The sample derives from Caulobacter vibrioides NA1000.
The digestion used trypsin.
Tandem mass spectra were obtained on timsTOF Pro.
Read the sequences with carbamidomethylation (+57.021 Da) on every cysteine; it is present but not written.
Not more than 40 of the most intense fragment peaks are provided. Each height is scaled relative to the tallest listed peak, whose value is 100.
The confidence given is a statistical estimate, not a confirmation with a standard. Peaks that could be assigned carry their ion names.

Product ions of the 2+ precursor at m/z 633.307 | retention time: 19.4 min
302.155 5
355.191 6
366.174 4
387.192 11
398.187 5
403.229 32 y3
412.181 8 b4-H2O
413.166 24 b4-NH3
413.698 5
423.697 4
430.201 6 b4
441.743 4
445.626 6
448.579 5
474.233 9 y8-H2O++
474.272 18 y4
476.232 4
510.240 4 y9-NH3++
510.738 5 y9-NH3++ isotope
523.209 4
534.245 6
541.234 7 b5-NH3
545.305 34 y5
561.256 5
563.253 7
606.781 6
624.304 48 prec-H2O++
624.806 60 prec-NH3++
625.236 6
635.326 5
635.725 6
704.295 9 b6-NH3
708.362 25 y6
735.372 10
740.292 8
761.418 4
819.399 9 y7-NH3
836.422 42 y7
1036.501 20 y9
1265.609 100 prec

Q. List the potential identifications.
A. QTAEQYAALDR [99%]